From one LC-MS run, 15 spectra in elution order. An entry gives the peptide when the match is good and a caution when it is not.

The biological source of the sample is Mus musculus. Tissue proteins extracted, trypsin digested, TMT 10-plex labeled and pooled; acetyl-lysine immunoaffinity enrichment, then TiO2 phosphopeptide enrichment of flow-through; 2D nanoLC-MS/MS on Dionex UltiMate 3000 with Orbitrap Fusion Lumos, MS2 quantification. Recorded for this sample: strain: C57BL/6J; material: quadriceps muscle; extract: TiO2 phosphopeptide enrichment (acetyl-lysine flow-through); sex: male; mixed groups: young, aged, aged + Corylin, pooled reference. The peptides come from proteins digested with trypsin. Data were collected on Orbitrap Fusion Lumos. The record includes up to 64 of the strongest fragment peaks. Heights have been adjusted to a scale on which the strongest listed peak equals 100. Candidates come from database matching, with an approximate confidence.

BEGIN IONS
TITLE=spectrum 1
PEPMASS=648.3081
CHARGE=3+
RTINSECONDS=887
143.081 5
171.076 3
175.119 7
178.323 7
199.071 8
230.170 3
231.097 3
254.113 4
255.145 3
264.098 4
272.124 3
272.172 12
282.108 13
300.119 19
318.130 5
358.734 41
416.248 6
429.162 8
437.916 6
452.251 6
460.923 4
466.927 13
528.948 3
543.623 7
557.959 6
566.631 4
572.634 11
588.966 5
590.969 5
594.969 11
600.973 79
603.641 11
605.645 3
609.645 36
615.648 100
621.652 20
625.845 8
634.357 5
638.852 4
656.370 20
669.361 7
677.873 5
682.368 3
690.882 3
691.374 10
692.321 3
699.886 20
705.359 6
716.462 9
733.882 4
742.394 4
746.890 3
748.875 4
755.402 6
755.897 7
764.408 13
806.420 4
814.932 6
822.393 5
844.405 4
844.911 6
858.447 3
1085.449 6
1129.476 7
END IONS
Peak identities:
175.12 y1 +R
272.17 y2 +P
716.46 y4 +K[+229.1629]S
358.73 y4(2+)
416.25 y5(2+) +D
705.36 y10(2+)
748.88 y11(2+) +S
318.13 b3 +[+42.0106]-SST
255.15 y2-17
656.37 y10-98(2+)
699.89 y11-98(2+)
764.41 y12-98(2+)
814.93 y13-98(2+)
858.45 y14-98(2+)
199.07 b2-18
300.12 b3-18
429.16 b4-18
1129.48 b11-98
615.65 precursor-98(3+)
231.10 internal-TE
230.17 whole tag
Suggested sequence: [+42.0106]-SSTESPGRTS[+79.9663]DK[+229.1629]SPR
Probability correct: 0.55
Other contenders: [+42.0106]-SSTESPGRT[+79.9663]SDK[+229.1629]SPR (confidence 0.40)
Source protein: Synaptophysin-like protein 2 (Sypl2, O89104)

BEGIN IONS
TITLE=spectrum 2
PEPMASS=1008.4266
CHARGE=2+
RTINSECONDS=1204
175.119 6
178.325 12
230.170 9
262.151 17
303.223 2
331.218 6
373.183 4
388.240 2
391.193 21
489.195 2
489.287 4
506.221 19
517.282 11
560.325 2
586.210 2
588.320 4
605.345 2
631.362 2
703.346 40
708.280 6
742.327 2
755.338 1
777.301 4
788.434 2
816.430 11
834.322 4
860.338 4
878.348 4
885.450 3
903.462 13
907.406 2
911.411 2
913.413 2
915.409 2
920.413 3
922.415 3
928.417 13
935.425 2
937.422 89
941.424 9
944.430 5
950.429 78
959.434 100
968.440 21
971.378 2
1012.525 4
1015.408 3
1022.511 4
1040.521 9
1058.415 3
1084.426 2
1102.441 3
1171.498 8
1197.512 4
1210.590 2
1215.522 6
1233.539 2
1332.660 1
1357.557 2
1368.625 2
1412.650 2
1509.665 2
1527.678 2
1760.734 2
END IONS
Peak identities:
175.12 y1 +R
262.15 y2 +S
391.19 y3 +E
506.22 y4 +D
708.28 y6 +SD
331.22 b1 +[+229.1629]-T
388.24 b2 +G
517.28 b3 +E
588.32 b4 +A
703.35 b5 +D
816.43 b6 +L
903.46 b7 +S
1040.52 b8 +H
373.18 y3-18
489.20 y4-17
777.30 y7-98
878.35 y8-98
1015.41 y9-98
1102.44 y10-98
1215.52 y11-98
885.45 b7-18
1022.51 b8-18
1210.59 b10-98
1412.65 b12-98
1527.68 b13-98
303.22 a1
489.29 a3
560.33 a4
788.43 a6
1012.53 a8
959.43 precursor-98(2+)
230.17 whole tag
Suggested sequence: [+229.1629]-TGEADLSHTS[+79.9663]SDDESR
Probability correct: 0.95
Other contenders: nothing close
Modified residues: a TMT 6/10/11-plex tag on the N-terminus and phosphorylation on S10; Chemical formula: C73[13C]4H124N22[15N]O38P; Explained intensity: 53%; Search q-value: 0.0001; Source protein: Obscurin (Obscn, A2AAJ9)

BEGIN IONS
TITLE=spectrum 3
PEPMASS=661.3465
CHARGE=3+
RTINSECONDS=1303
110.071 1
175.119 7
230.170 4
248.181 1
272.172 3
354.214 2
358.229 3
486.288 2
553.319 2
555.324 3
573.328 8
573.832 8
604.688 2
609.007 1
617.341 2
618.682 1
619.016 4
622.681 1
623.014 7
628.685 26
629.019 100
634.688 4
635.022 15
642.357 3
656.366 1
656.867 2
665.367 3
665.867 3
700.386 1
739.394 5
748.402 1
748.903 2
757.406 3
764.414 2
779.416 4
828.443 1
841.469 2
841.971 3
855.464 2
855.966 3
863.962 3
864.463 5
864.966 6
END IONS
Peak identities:
175.12 y1 +R
555.32 y5
642.36 y6 +S
779.42 y7 +H
358.23 b1 +[+229.1629]-Q
486.29 b2 +Q
354.21 y3-17
656.37 y12-98(2+)
739.39 b5-98
553.32 b8-98(2+)
665.37 b10-98(2+)
757.41 b12-98(2+)
855.46 b14-98(2+)
628.69 precursor-98(3+)
110.07 imm(H)
230.17 whole tag
665.87 b10-98(2+) 13C
855.97 b14-98(2+) 13C
Suggested sequence: [+229.1629]-QQSPS[+79.9663]PIRHSPSPVR
Probability correct: 0.90
Other contenders: [+229.1629]-QQS[+79.9663]PSPIRHSPSPVR (confidence 0.05)
Modified residues: a TMT 6/10/11-plex tag on the N-terminus and phosphorylation on S5; Chemical formula: C79[13C]4H138N26[15N]O27P; Explained intensity: 29%; Source protein: Titin (Ttn, A2ASS6)

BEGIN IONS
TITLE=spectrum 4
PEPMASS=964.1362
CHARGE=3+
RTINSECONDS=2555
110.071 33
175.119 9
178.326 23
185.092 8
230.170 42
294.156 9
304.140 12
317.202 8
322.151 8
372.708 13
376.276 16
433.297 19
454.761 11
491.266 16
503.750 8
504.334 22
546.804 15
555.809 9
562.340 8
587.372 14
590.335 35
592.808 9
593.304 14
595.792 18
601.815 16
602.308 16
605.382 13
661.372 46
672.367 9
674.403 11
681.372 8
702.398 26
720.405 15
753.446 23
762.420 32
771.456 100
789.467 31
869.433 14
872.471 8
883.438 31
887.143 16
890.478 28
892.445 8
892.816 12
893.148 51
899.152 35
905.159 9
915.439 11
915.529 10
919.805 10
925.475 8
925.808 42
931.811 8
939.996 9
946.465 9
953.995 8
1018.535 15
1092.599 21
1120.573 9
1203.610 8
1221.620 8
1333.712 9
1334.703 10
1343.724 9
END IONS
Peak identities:
376.28 y1 +K[+229.1629]
433.30 y2 +G
504.33 y3 +A
605.38 y4 +T
869.43 y6 +PS[+79.9663]
503.75 y7(2+) +H
595.79 y9(2+) +PS
317.20 b1 +[+229.1629]-S
491.27 b3 +SS
590.34 b4 +V
661.37 b5 +A
762.42 b6 +T
890.48 b7 +Q
1018.54 b8 +Q
1333.71 b11 +TTL
587.37 y4-18
674.40 y5-98
771.46 y6-98
454.76 y7-98(2+)
1092.60 y9-98
546.80 y9-98(2+)
872.47 b7-18
1203.61 b10-17
562.34 a4
185.09 internal-PS
304.14 internal-PSH-18
322.15 internal-PSH
110.07 imm(H)
230.17 whole tag
Suggested sequence: [+229.1629]-SSSVATQQTTLSS[+79.9663]IPSHPS[+79.9663]TAGK[+229.1629]
Probability correct: 0.30
Other contenders: [+229.1629]-SSSVATQQTTLS[+79.9663]SIPSHPS[+79.9663]TAGK[+229.1629] (confidence 0.30); [+229.1629]-SSSVATQQTT[+79.9663]LSSIPSHPS[+79.9663]TAGK[+229.1629] (confidence 0.15); [+229.1629]-SSSVATQQT[+79.9663]TLSSIPSHPS[+79.9663]TAGK[+229.1629] (confidence 0.10)

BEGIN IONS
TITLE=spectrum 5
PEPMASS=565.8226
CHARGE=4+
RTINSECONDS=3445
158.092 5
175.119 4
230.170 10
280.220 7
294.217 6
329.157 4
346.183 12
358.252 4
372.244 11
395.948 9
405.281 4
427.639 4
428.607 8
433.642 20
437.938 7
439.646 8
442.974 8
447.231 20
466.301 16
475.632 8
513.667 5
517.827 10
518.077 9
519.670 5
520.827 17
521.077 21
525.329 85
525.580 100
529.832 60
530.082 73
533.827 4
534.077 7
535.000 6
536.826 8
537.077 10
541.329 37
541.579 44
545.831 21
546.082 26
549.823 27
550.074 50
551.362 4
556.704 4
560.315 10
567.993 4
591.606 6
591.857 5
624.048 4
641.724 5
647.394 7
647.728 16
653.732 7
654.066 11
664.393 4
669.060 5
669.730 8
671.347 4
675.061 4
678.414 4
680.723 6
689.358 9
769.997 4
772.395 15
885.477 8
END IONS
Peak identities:
175.12 y1 +R
346.18 y4 +GGG
447.23 y5 +T
560.32 y6 +L
689.36 y7 +E
294.22 b1(2+) +[+229.1629]-K[+229.1629]
437.94 b5(3+)
475.63 b6(3+) +I
158.09 y1-17
329.16 y4-17
671.35 y7-18
772.40 y8-64
885.48 y9-64
372.24 b3-98(2+)
647.39 b5-18(2+)
541.33 precursor-98(4+)
549.82 precursor-64(4+)
230.17 whole tag
541.58 precursor-98(4+) 13C
550.07 precursor-64(4+) 13C
Suggested sequence: [+229.1629]-K[+229.1629]SS[+79.9663]K[+229.1629]LIM[+15.9949]ELTGGGR
Probability correct: 0.70
Other contenders: [+229.1629]-K[+229.1629]S[+79.9663]SK[+229.1629]LIM[+15.9949]ELTGGGR (confidence 0.30)
Source protein: Myozenin-1 (Myoz1, Q9JK37)

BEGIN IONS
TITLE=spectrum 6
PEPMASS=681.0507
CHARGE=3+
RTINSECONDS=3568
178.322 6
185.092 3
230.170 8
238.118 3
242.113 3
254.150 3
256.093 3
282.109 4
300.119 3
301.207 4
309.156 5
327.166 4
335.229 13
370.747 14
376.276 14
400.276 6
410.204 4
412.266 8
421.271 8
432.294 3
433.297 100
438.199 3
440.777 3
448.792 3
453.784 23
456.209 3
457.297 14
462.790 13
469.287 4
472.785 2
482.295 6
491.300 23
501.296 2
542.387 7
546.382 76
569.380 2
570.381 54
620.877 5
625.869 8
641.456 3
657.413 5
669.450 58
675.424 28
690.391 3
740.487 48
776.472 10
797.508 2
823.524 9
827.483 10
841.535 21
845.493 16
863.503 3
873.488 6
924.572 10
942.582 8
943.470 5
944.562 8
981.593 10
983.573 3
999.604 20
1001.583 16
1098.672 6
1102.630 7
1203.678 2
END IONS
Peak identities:
376.28 y1 +K[+229.1629]
433.30 y2 +G
546.38 y3 +I
675.42 y4 +E
776.47 y5 +T
943.47 y6 +S[+79.9663]
301.21 b1 +[+229.1629]-A
400.28 b2 +V
457.30 b3 +G
570.38 b4 +I
669.45 b5 +V
740.49 b6 +A
841.54 b7 +T
942.58 b8 +T
999.60 b9 +G
1098.67 b10 +V
657.41 y4-18
845.49 y6-98
944.56 y7-98
472.79 y7-98(2+)
1001.58 y8-98
501.30 y8-98(2+)
1102.63 y9-98
1203.68 y10-98
823.52 b7-18
924.57 b8-18
981.59 b9-18
542.39 a4
641.46 a5
230.17 whole tag
Suggested sequence: [+229.1629]-AVGIVATTGVS[+79.9663]TEIGK[+229.1629]
Probability correct: 0.98
Other contenders: nothing close
Modified residues: a TMT 6/10/11-plex tag on the N-terminus, phosphorylation on S11 and a TMT 6/10/11-plex tag on K16; Chemical formula: C81[13C]8H156N19[15N]2O30P; Explained intensity: 74%; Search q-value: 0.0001; Source protein: Sarcoplasmic/endoplasmic reticulum calcium ATPase 1 (Atp2a1, Q8R429)

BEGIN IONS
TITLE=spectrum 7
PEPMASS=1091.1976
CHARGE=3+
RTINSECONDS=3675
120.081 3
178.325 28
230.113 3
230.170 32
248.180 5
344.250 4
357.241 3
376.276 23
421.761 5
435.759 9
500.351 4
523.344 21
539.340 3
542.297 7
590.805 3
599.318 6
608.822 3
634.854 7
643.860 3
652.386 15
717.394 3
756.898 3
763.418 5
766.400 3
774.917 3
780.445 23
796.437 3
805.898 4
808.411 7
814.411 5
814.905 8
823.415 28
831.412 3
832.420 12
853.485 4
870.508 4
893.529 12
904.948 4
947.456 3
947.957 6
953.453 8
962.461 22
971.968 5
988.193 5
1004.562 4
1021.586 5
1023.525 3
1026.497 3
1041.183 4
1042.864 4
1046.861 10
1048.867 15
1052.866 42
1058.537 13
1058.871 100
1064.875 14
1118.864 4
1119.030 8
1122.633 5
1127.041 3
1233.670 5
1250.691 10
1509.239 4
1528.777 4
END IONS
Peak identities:
376.28 y1 +K[+229.1629]
523.34 y2 +F
652.39 y3 +E
780.45 y4 +Q
893.53 y5 +I
1021.59 y6 +Q
1122.63 y7 +T
1250.69 y8 +Q
756.90 y10(2+) +FD
870.51 b6
435.76 b6(2+)
763.42 y4-17
1004.56 y6-17
1233.67 y8-17
853.49 b6-17
542.30 b9-98(2+)
599.32 b10-98(2+)
904.95 b15-98(2+)
962.46 b16-98(2+)
1026.50 b17-98(2+)
1058.54 precursor-98(3+)
120.08 imm(F)
230.17 whole tag
Suggested sequence: [+229.1629]-RRAGAEGS[+79.9663]SNVFSMFDQTQIQEFK[+229.1629]
Probability correct: 0.45
Other contenders: [+229.1629]-RRAGAEGSS[+79.9663]NVFSMFDQTQIQEFK[+229.1629] (confidence 0.45)
Source protein: Myosin regulatory light chain 11 (Myl11, P97457)

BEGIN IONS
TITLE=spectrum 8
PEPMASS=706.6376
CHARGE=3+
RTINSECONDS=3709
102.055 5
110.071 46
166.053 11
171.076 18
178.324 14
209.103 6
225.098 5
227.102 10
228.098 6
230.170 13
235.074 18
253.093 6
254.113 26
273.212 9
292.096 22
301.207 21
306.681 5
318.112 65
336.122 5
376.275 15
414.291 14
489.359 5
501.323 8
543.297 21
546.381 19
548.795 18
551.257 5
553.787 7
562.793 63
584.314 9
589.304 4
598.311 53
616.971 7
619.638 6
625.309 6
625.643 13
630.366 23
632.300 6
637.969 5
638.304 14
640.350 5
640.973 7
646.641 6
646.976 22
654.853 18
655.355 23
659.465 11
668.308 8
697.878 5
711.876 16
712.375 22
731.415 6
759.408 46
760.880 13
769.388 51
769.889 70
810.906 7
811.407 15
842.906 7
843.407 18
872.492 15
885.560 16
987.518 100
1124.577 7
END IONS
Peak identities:
166.05 y1 +M[+15.9949]
301.21 b1 +[+229.1629]-A
414.29 b2 +I
501.32 b3 +S
630.37 b4 +E
759.41 b5 +E
872.49 b6 +L
987.52 b7 +D
1124.58 b8 +H
562.79 b8(2+)
598.31 b9(2+) +A
654.85 b10(2+) +L
711.88 b11(2+) +N
769.39 b12(2+) +D
842.91 b13(2+) +M[+15.9949]
235.07 y2-98
336.12 y3-98
553.79 b8-18(2+)
589.30 b9-18(2+)
760.88 b12-17(2+)
273.21 a1
731.42 a5
209.10 internal-HA
225.10 internal-DH-28
253.09 internal-DH
102.06 imm(E)
110.07 imm(H)
230.17 whole tag
655.36 b10(2+) 13C
712.38 b11(2+) 13C
769.89 b12(2+) 13C
Suggested sequence: [+229.1629]-AISEELDHALNDM[+15.9949]TS[+79.9663]M[+15.9949]
Probability correct: 0.90
Other contenders: [+229.1629]-AISEELDHALNDM[+15.9949]T[+79.9663]SM[+15.9949] (confidence 0.05)
Modified residues: a TMT 6/10/11-plex tag on the N-terminus, oxidation on M13, phosphorylation on S15 and oxidation on M16; Chemical formula: C80[13C]4H138N20[15N]O36PS2; Explained intensity: 62%; Source protein: Tropomyosin 1, alpha (Tpm1, Q8BSH3)

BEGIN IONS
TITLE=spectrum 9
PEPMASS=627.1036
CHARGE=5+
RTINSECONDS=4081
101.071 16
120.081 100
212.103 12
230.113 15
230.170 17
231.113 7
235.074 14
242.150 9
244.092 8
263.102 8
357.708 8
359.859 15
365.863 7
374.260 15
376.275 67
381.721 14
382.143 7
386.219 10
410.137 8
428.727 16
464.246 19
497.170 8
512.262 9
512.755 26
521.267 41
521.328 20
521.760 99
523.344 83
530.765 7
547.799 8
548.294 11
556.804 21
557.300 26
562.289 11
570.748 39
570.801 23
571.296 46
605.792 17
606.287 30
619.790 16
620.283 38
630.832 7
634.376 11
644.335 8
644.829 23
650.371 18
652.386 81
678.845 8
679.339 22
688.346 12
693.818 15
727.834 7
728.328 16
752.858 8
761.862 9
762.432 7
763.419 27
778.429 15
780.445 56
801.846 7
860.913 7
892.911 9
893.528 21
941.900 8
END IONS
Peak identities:
376.28 y1 +K[+229.1629]
523.34 y2 +F
652.39 y3 +E
780.45 y4 +Q
893.53 y5 +I
357.71 b5(2+)
386.22 b6(2+) +G
619.79 b10(2+)
634.38 y3-18
762.43 y4-18
763.42 y4-17
381.72 y4-18(2+)
464.25 b8-98(2+)
521.27 b9-98(2+)
570.80 b10-98(2+)
644.34 b11-98(2+)
727.83 b12-18(2+)
728.33 b12-17(2+)
801.85 b13-17(2+)
212.10 internal-QT-18
230.11 internal-QT
235.07 internal-SM[+15.9949]
242.15 internal-QI
244.09 internal-DQ
263.10 internal-FD
382.14 internal-FSM[+15.9949]
410.14 internal-M[+15.9949]FD
497.17 internal-SM[+15.9949]FD
101.07 imm(Q)
120.08 imm(F)
230.17 whole tag
Suggested sequence: [+229.1629]-RAGAEGSS[+79.9663]NVFSM[+15.9949]FDQTQIQEFK[+229.1629]
Probability correct: 0.60
Other contenders: [+229.1629]-RAGAEGS[+79.9663]SNVFSM[+15.9949]FDQTQIQEFK[+229.1629] (confidence 0.35)
Source protein: Myosin regulatory light chain 11 (Myl11, P97457)

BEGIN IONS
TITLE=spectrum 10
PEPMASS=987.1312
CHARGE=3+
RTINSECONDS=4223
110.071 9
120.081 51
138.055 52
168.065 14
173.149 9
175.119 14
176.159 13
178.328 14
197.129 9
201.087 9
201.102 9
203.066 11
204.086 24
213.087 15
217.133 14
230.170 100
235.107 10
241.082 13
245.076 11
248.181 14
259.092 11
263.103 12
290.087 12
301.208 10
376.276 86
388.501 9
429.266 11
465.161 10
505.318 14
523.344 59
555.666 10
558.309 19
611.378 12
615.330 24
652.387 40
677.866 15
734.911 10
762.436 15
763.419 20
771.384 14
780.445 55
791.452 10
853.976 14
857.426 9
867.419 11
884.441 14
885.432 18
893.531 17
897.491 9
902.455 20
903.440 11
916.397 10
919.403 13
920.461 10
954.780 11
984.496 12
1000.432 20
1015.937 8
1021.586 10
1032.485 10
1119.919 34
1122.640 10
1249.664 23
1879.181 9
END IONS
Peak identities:
376.28 y1 +K[+229.1629]
523.34 y2 +F
652.39 y3 +E
780.45 y4 +Q
893.53 y5 +I
1021.59 y6 +Q
1122.64 y7 +T
301.21 b1 +[+229.1629]-A
429.27 b3 +GA
558.31 b4 +E
615.33 b5 +G
762.44 y4-18
763.42 y4-17
857.43 y12-17(2+)
771.38 b7-98
885.43 b8-98
984.50 b9-98
201.09 internal-AE
235.11 internal-FS
263.10 internal-FD
120.08 imm(F)
230.17 whole tag
Suggested sequence: [+229.1629]-AGAEGS[+79.9663]SNVFSMFDQTQIQEFK[+229.1629]
Probability correct: 0.50
Other contenders: [+229.1629]-AGAEGSS[+79.9663]NVFSMFDQTQIQEFK[+229.1629] (confidence 0.35); [+229.1629]-AGAEGSSNVFS[+79.9663]MFDQTQIQEFK[+229.1629] (confidence 0.05)
Source protein: Myosin regulatory light chain 11 (Myl11, P97457)

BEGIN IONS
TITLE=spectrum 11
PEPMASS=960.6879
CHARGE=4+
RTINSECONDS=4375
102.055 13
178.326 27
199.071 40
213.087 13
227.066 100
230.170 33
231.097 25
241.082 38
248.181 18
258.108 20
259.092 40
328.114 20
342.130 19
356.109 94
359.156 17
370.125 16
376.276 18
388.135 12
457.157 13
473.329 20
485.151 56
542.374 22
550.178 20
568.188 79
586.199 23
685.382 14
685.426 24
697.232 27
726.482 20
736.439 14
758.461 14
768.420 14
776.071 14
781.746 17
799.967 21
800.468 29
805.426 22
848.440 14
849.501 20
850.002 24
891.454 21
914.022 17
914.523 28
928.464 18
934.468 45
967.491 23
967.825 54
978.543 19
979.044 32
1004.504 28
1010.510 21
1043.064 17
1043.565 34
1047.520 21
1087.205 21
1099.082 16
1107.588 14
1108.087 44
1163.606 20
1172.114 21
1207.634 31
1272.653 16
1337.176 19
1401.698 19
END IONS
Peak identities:
376.28 y1 +K[+229.1629]
473.33 y2 +P
726.48 y4 +PR
542.37 y5(2+) +K[+229.1629]
799.97 y9(2+)
849.50 y10(2+) +V
914.02 y11(2+) +E
978.54 y12(2+) +E
1043.06 y13(2+) +E
1107.59 y14(2+) +E
1099.08 y14-17(2+)
227.07 b2-98
356.11 b3-98
485.15 b4-98
586.20 b5-98
359.16 internal-TEQ
370.13 internal-EEE-18
388.14 internal-EEE
102.06 imm(E)
230.17 whole tag
800.47 y9(2+) 13C
850.00 y10(2+) 13C
914.52 y11(2+) 13C
979.04 y12(2+) 13C
1043.57 y13(2+) 13C
Suggested sequence: [+42.0106]-S[+79.9663]DEETEQVEEEAQEEEEVQEEEK[+229.1629]PRPK[+229.1629]
Probability correct: 0.99
Other contenders: nothing close
Modified residues: acetylation on the N-terminus, phosphorylation on S1, a TMT 6/10/11-plex tag on K23 and a TMT 6/10/11-plex tag on K27; Chemical formula: C150[13C]8H250N37[15N]2O69P; Explained intensity: 42%; Source protein: Troponin T, fast skeletal muscle (Tnnt3, A2A6J0)

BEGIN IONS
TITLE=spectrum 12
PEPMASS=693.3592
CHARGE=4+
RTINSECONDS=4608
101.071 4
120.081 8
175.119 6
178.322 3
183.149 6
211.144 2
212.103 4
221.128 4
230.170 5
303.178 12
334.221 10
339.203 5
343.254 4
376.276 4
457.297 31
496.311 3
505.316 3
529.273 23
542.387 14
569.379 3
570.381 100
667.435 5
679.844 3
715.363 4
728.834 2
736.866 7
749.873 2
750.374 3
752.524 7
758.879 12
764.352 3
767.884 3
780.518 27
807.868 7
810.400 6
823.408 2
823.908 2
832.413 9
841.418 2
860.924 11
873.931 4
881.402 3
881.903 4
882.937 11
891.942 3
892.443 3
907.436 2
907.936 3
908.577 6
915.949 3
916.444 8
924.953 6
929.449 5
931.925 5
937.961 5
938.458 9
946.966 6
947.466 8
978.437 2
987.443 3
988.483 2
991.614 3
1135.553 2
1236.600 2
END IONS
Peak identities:
175.12 y1 +R
303.18 y2 +Q
529.27 y4 +PE
728.83 y11(2+)
764.35 y12(2+) +A
807.87 y13(2+) +S
881.40 y14(2+) +F
931.93 y15(2+) +T
343.25 b1 +[+229.1629]-I
457.30 b2 +N
570.38 b3 +L
667.44 b4 +P
780.52 b5 +I
908.58 b6 +Q
679.84 y11-98(2+)
715.36 y12-98(2+)
758.88 y13-98(2+)
832.41 y14-98(2+)
882.94 y15-98(2+)
946.97 y16-98(2+)
987.44 y16-17(2+)
991.61 b7-18
542.39 a3
752.52 a5
183.15 internal-LP-28
211.14 internal-LP
339.20 internal-PIQ
101.07 imm(Q)
120.08 imm(F)
230.17 whole tag
881.90 y14(2+) 13C
947.47 y16-98(2+) 13C
Suggested sequence: [+229.1629]-INLPIQTFSALNFRETS[+79.9663]PEQR
Probability correct: 0.90
Other contenders: [+229.1629]-INLPIQTFSALNFRET[+79.9663]SPEQR (confidence 0.10)
Modified residues: a TMT 6/10/11-plex tag on the N-terminus and phosphorylation on S17; Chemical formula: C117[13C]4H194N32[15N]O39P; Explained intensity: 72%; Source protein: Desmin (Des, P31001)

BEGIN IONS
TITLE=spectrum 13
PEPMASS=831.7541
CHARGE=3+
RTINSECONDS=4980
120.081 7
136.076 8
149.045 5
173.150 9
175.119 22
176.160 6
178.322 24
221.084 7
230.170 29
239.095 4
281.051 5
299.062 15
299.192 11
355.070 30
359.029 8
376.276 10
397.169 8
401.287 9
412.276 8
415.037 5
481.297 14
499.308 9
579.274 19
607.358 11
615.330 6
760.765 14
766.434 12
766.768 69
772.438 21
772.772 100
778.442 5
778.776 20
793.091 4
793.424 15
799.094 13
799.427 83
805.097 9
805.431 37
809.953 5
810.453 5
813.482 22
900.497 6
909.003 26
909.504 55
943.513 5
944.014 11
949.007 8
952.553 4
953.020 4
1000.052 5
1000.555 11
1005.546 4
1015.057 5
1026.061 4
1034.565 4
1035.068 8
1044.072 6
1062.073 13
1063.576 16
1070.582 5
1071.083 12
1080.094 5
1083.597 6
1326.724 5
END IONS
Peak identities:
175.12 y1 +R
401.29 y3 +LI
813.48 y7
607.36 y10(2+) +LMR
809.95 y13(2+) +YIE
909.00 y15(2+) +PT
397.17 b1 +[+229.1629]-S[+79.9663]
952.55 y8-17
1083.60 y9-17
900.50 y15-17(2+)
943.51 y16-98(2+)
1000.05 y17-98(2+)
412.28 b2-98
579.27 b3-98
799.09 precursor-98(3+)
136.08 imm(Y)
230.17 whole tag
810.45 y13(2+) 13C
909.50 y15(2+) 13C
944.01 y16-98(2+) 13C
1000.56 y17-98(2+) 13C
Suggested sequence: [+229.1629]-S[+79.9663]LS[+79.9663]PTYIELMRPVSELIR
Probability correct: 0.85
Other contenders: nothing close
Modified residues: a TMT 6/10/11-plex tag on the N-terminus, phosphorylation on S1 and phosphorylation on S3; Chemical formula: C102[13C]4H180N25[15N]O36P2S; Explained intensity: 30%; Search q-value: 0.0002; Source protein: Titin (Ttn, A2ASS6)

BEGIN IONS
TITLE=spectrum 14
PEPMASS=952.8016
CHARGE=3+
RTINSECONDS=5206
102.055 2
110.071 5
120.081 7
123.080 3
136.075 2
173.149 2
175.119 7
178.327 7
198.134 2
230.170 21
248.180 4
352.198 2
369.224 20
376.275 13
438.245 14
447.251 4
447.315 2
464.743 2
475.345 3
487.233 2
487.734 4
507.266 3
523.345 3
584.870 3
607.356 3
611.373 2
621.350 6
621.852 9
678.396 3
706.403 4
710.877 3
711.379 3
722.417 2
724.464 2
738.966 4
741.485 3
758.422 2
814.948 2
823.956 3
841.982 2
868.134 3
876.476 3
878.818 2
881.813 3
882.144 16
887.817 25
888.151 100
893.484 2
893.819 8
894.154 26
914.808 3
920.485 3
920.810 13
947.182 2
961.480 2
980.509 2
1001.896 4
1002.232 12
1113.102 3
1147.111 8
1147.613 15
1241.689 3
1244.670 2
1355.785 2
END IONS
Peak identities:
175.12 y1 +R
369.22 y3 +PP
487.23 y8(2+)
741.49 b4
1241.69 b8
621.35 b8(2+)
706.40 b10(2+) +LG
352.20 y3-17
438.25 y4-98
893.48 b14-98(2+)
102.06 imm(E)
120.08 imm(F)
230.17 whole tag
Suggested sequence: [+229.1629]-LRLEEELELGFSAS[+79.9663]PPSRS[+79.9663]PPR
Probability correct: 0.50
Other contenders: [+229.1629]-LRLEEELELGFS[+79.9663]AS[+79.9663]PPSRSPPR (confidence 0.20); [+229.1629]-LRLEEELELGFS[+79.9663]ASPPSRS[+79.9663]PPR (confidence 0.10); [+229.1629]-LRLEEELELGFSAS[+79.9663]PPS[+79.9663]RSPPR (confidence 0.10)
Source protein: Titin (Ttn, A2ASS6)

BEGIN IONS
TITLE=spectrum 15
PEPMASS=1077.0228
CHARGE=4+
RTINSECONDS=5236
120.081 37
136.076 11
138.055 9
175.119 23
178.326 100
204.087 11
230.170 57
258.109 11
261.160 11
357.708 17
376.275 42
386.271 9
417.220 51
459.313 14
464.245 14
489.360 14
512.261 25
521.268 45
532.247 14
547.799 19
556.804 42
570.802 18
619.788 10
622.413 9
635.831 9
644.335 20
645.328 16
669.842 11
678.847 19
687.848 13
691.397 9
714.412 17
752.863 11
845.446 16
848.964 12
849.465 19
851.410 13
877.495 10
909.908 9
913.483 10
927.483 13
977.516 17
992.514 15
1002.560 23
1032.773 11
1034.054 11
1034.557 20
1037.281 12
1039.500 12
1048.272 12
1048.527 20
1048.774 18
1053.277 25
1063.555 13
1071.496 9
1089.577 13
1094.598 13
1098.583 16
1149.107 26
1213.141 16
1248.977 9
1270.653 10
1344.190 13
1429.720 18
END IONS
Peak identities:
175.12 y1 +R
417.22 y3 +QN
532.25 y4 +D
645.33 y5 +I
845.45 y7 +TV
992.51 y8 +F
1063.56 y9 +A
848.96 y12(2+) +FK[+229.1629]E
913.48 y13(2+) +E
977.52 y14(2+) +Q
1034.05 y15(2+) +I
386.27 b1 +[+229.1629]-R
714.41 b5
357.71 b5(2+)
619.79 b10(2+)
1089.58 y16-17(2+)
927.48 b8-98
464.25 b8-98(2+)
521.27 b9-98(2+)
570.80 b10-98(2+)
644.34 b11-98(2+)
687.85 b12-98(2+)
258.11 internal-GAE
120.08 imm(F)
230.17 whole tag
849.47 y12(2+) 13C
1034.56 y15(2+) 13C
Suggested sequence: [+229.1629]-RAGAEGSS[+79.9663]NVFSM[+15.9949]FDQTQIQEFK[+229.1629]EAFTVIDQNR
Probability correct: 0.65
Other contenders: [+229.1629]-RAGAEGS[+79.9663]SNVFSM[+15.9949]FDQTQIQEFK[+229.1629]EAFTVIDQNR (confidence 0.30)
Source protein: Myosin regulatory light chain 11 (Myl11, P97457)